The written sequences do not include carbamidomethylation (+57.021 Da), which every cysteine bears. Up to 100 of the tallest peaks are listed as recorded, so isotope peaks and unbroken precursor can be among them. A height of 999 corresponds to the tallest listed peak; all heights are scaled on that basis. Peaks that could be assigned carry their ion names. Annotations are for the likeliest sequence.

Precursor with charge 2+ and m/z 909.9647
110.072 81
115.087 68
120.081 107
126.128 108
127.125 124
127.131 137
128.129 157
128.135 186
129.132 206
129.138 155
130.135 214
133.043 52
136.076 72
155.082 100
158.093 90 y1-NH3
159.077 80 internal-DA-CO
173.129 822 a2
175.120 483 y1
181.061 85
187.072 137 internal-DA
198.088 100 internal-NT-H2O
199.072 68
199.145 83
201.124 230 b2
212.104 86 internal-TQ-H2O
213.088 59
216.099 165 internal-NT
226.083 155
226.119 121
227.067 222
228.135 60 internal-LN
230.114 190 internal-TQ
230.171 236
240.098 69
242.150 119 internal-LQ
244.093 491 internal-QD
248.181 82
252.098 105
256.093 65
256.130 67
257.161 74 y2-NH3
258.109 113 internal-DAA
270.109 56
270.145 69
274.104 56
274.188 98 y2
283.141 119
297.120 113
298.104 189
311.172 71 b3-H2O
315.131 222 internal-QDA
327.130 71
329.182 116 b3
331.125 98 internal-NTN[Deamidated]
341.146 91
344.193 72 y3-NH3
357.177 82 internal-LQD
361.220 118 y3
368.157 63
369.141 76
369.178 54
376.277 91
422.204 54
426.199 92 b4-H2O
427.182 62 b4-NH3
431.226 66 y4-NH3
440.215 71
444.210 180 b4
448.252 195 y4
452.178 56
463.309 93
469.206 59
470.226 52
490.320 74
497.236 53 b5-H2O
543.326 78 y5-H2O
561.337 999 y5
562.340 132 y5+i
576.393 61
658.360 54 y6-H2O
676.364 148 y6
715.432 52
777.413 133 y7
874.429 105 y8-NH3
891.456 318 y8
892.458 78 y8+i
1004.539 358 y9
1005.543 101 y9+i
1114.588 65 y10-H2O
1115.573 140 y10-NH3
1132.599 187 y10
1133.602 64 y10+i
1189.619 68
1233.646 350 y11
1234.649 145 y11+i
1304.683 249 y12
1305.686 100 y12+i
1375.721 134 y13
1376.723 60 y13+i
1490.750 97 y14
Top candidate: SLQDAATQLNTN[Deamidated]LSSVR [very high, 99%]
Formula: C74H127N23O30 | Calculated mass: 1817.9119 Da | Explained intensity: 65% | Source protein: Prominin-1 (Prom1, O54990) | Position in protein: 280-296 | Observed mass: 1817.915 Da | Order not fixed by the main ion series: S1-L2

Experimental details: The specimen is from Mus musculus. Conditions of this sample: strain: C57BL/6J; material: pancreatic islets.